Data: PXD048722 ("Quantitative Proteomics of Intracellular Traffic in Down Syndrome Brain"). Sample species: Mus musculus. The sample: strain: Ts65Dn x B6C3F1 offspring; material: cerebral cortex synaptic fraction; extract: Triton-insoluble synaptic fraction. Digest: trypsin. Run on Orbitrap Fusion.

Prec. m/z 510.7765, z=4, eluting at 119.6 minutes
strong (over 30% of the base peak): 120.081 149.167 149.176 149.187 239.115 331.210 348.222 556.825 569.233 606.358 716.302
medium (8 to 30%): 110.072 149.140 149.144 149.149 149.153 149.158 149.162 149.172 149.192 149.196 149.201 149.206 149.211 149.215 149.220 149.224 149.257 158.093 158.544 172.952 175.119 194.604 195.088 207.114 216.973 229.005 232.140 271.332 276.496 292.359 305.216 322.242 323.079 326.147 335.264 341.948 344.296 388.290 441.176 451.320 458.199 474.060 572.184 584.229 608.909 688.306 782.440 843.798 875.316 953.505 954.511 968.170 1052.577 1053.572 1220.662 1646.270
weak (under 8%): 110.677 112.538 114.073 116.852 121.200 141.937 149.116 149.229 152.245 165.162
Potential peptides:
- THSDQFLVSFK[TMTpro]DVGR (0.99)
Chemical formula: C85[13C]7H143N23[15N]2O27 | Theoretical neutral mass: 2039.0761 Da | Error: +0.4 ppm | Cleavages seen: 10 of 14 | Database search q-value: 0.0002 | Observed mass: 2039.077 Da | Stretches of unproven order: T1-H2, S9-D12
Matched peaks: 120.08: Imm-F; 331.21: y3; 569.23: b5; 716.30: b6; 556.83: y7++; 606.36: y8++; 239.12: b2; 782.44: int(SFK[TMTpro]D); 175.12: y1; 305.22: whole tag; 110.07: Imm-H; 441.18: b4; 688.31: a6; 326.15: b3; 158.09: y1-NH3; 232.14: y2